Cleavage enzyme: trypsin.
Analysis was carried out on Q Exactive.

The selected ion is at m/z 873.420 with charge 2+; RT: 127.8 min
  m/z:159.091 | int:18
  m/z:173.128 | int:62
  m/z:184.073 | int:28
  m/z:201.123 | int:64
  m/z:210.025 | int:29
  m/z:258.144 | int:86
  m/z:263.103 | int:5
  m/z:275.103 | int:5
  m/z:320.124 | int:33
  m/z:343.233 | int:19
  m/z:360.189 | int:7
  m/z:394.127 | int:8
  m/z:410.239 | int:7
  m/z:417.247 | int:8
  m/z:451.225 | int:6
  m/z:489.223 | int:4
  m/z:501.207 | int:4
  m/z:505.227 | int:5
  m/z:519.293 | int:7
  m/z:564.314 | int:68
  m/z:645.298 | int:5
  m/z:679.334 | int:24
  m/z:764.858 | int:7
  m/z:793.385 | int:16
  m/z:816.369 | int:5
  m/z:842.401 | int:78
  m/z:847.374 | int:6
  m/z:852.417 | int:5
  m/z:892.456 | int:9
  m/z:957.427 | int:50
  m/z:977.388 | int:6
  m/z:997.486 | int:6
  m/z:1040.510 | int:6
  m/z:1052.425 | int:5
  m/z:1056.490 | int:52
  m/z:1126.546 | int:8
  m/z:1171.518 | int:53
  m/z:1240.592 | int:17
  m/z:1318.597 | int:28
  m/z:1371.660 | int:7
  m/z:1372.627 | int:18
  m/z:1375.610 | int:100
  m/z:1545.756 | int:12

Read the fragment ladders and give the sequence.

Since the precursor at m/z 873.420 has charge 2+, its neutral mass is 1744.825 Da.

Starting from water plus a proton (19.018), the y series reads from the C-terminus:
y 417.247: +398.229 = an unresolved gap
y 564.314: +147.067 = F
y 679.334: +115.020 = D
y 842.401: +163.067 = Y
y 957.427: +115.026 = D
y 1056.490: +99.063 = V
y 1171.518: +115.028 = D
y 1318.597: +147.079 = F
y 1375.610: +57.013 = G
The whole peptide (MH+) lies 370.22 above the last y ion, matching an unresolved gap

b-ion series, N-terminus onward, starting at 1.007 (a proton):
b2 201.123: +200.116 = a gap that may be L/I + S, or T + V (this step gives no order)
b3 258.144: +57.021 = G

The complement of y 1375.610 lies 113.09 from b 258.144: L/I

Sequence with mass gaps: [200.116 Da]GLGFDVDYDF[398.229 Da]. L stands for leucine or isoleucine, which have the same mass.

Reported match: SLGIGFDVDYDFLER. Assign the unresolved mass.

SL weighs 200.116, for the gap of 200.116.
LER weighs 398.228, for the gap of 398.229.
Whole peptide: calculated 1744.831 Da, measured 1744.825.

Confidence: firm, 99%
Annotation: 417.247 (y3), 564.314 (y4), 679.334 (y5), 842.401 (y6), 957.427 (y7), 1056.490 (y8), 1171.518 (y9), 1318.597 (y10), 1375.610 (y11), 201.123 (b2), 258.144 (b3), 764.858 (y13-NH3^2), 410.239 (b5-H2O), 173.128 (a2), 263.103 (int FD), 320.124 (int GFD), 505.227 (int DFLE)